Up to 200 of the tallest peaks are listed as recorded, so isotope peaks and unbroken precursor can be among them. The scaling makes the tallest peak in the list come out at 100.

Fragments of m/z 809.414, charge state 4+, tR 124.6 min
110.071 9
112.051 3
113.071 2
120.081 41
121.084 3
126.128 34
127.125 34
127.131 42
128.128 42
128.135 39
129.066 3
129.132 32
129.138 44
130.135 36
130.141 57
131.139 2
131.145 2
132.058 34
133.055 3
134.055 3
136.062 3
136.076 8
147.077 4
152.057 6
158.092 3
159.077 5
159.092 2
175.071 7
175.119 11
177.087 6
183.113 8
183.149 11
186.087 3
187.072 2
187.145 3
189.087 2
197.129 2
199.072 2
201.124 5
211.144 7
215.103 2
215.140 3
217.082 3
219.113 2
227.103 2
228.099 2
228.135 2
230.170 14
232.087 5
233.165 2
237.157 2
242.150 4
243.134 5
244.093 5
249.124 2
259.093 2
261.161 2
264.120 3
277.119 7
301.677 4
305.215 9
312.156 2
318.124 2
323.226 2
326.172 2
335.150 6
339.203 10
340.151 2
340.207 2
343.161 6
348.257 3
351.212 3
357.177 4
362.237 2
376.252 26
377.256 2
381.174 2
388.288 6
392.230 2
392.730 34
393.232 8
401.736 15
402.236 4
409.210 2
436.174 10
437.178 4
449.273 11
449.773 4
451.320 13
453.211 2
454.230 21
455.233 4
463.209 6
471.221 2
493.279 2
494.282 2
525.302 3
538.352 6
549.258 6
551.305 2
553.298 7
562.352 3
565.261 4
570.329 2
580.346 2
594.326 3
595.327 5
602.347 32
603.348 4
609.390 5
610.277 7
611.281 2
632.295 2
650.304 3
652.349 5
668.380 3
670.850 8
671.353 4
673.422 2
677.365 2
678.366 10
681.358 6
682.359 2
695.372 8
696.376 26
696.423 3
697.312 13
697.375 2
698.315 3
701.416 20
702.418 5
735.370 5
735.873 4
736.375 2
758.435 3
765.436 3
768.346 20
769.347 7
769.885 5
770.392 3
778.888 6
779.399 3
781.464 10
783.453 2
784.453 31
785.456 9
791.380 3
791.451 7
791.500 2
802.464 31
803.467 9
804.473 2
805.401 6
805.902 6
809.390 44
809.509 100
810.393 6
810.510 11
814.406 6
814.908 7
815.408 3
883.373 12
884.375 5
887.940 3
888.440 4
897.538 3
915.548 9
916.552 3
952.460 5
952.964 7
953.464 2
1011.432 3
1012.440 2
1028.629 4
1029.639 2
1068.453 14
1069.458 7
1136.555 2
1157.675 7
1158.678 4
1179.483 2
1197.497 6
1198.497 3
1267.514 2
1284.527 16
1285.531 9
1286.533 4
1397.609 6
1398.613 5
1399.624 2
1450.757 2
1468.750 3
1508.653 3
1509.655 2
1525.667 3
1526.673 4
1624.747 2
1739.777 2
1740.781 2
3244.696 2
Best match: [+304.2071]-APEVTILEPLQDVQLSEGQDASFQC[+57.0215]R
Confidence in the match: 99%
Runners-up: -
Molecular formula: C133[13C]7H225N35[15N]2O48S | Theoretical neutral mass: 3233.6199 Da | Explained intensity: 59% | Backbone bonds with an ion: 22 of 25 | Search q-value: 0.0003 | Neutral mass: 3233.627 Da
Labelled peaks: 175.119 y1 +R | 335.150 y2 +C[+57.0215] | 463.209 y3 +Q | 610.277 y4 +F | 697.312 y5 +S | 768.346 y6 +A | 883.373 y7 +D | 1011.432 y8 +Q | 1068.453 y9 +G | 1197.497 y10 +E | 1284.527 y11 +S | 1397.609 y12 +L | 1525.667 y13 +Q | 1624.747 y14 +V | 1739.777 y15 +D | 376.252 b1 +[+304.2071]-A | 602.347 b3 +PE | 701.416 b4 +V | 802.464 b5 +T | 915.548 b6 +I | 1028.629 b7 +L | 1157.675 b8 +E | 158.092 y1-NH3 | 318.124 y2-NH3 | 340.151 y5-H2O++ | 1179.483 y10-H2O | 1508.653 y13-NH3 | 784.453 b5-H2O | 897.538 b6-H2O | 348.257 a1 | 673.422 a4 | 159.077 internal AS | 183.113 internal VT-H2O | 183.149 internal PL-CO | 186.087 internal GQ | 187.072 internal EG | 187.145 internal TI-CO | 189.087 internal SE-CO | 197.129 internal TI-H2O | 199.072 internal SE-H2O | 201.124 internal VT | 211.144 internal PL | 215.103 internal DV | 215.140 internal TI | 217.082 internal SE | 227.103 internal PE | 228.135 internal VQ | 242.150 internal LQ | 243.134 internal LE | 244.093 internal QD | 326.172 internal PEV | 339.203 internal PLQ | 343.161 internal QDV | 357.177 internal LQD | 454.230 internal PLQD | 471.221 internal QDVQ | 553.298 internal PLQDV | 681.358 internal PLQDVQ | 120.081 Imm-F | 305.215 cleaved tag | 126.128 reporter ion | 127.125 reporter ion | 127.131 reporter ion | 128.128 reporter ion | 128.135 reporter ion | 129.132 reporter ion | 129.138 reporter ion | 130.135 reporter ion | 130.141 reporter ion | 131.139 reporter ion | 131.145 reporter ion | 121.084 Imm-F iso1 | 340.207 internal PLQ iso1 | 377.256 b1 iso1 | 455.233 internal PLQD iso1 | 603.348 b3 iso1 | 611.281 y4 iso1 | 682.359 internal PLQDVQ iso1 | 698.315 y5 iso1 | 702.418 b4 iso1 | 769.347 y6 iso1 | 785.456 b5-H2O iso1 | 803.467 b5 iso1 | 804.473 b5 iso2 | 884.375 y7 iso1 | 916.552 b6 iso1 | 1012.440 y8 iso1 | 1029.639 b7 iso1 | 1069.458 y9 iso1 | 1158.678 b8 iso1 | 1198.497 y10 iso1 | 1285.531 y11 iso1 | 1286.533 y11 iso2 | 1398.613 y12 iso1 | 1399.624 y12 iso2 | 1509.655 y13-NH3 iso1 | 1526.673 y13 iso1 | 1740.781 y15 iso1

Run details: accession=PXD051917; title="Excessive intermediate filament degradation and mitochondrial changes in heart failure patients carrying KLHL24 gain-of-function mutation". The sample was sourced from Homo sapiens. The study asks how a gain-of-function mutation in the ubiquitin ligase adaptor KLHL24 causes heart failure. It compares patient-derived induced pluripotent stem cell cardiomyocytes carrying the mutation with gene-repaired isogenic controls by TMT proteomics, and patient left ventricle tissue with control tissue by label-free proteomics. The digestion used trypsin. Peptides were fragmented with HCD and the spectra were recorded on Orbitrap Exploris 480.